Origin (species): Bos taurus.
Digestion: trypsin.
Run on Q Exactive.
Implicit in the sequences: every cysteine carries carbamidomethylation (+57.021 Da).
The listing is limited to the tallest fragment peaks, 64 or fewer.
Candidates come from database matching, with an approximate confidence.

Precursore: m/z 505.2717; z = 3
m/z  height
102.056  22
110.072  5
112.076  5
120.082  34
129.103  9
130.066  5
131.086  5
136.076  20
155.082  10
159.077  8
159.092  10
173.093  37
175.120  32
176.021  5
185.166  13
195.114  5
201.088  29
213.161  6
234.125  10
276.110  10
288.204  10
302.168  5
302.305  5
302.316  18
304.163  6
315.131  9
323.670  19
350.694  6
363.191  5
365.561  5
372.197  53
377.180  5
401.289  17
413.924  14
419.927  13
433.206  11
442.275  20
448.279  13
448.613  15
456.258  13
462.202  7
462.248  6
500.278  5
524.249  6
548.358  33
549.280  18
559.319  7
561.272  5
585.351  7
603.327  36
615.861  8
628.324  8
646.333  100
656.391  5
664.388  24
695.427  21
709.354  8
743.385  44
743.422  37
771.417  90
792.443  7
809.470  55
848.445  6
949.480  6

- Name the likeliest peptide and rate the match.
  DALRFPAPPSWTR
Reliability: 99%

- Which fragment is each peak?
  120.082 = imm F | 159.077 = a2 | 159.092 = imm W | 175.120 = y1 | 195.114 = PP internal | 302.168 = b5^2 | 323.670 = y5^2 | 350.694 = b6^2 | 363.191 = y6-18^2 | 372.197 = y6^2 | 456.258 = b4 | 462.248 = y3 | 549.280 = y4 | 603.327 = b5 | 628.324 = y5-18 | 646.333 = y5 | 743.385 = y6 | 743.422 = a7 | 771.417 = b7

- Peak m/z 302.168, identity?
  That's b5^2 at m/z 302.168, in other words the first 5 residues (DALRF), charge 2+.

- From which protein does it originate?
  Cyclin-G1 (CCNI2, E1BC90), residues 63 to 75.